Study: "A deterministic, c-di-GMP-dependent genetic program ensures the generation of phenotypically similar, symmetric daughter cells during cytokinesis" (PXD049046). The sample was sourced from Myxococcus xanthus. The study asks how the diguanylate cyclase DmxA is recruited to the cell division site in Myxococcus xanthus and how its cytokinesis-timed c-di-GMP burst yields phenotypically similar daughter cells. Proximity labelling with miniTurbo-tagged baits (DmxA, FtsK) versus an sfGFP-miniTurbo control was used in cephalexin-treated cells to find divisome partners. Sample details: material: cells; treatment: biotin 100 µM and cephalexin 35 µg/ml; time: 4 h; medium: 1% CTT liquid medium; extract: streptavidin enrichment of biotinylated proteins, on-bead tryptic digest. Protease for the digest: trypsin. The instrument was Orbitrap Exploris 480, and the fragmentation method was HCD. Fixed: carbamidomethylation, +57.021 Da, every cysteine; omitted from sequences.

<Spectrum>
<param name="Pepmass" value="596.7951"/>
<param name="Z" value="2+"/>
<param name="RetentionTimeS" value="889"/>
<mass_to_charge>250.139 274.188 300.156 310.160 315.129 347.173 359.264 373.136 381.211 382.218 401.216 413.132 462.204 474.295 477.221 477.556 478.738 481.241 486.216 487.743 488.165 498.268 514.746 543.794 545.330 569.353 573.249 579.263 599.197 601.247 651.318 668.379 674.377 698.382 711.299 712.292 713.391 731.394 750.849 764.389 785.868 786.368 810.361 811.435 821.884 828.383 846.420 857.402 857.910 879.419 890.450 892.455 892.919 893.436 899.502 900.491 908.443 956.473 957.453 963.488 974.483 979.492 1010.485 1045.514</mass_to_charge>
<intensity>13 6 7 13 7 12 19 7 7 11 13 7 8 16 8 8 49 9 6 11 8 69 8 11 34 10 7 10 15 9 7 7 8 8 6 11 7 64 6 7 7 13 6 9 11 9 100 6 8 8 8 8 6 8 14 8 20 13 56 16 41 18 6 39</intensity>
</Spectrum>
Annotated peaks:
y3 +LVK	359.264
y4 +D	474.295
y5 +A	545.330
y6 +E	674.377
y7 +G	731.394
y8 +D	846.420
y9 +Q	974.483
y9++	487.743
y10 +A	1045.514
b3 +FAQ	347.173
b4 +D	462.204
y7-H2O	713.391
y9-H2O	956.473
y9-NH3	957.453
y9-H2O++	478.738
y10-NH3++	514.746
internal ADL	300.156
internal AQD	315.129
internal DGEA	373.136
ID: FAQDGEADLVK
ID confidence: 99%
Mods: none; Molecular formula: C52H81N13O19; Precursor error: -1.3 ppm; Explained intensity: 51%; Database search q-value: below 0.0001; Taxon: Myxococcus xanthus; Observed mass: 1191.576 Da; Residues whose order the peaks leave open: L9-K11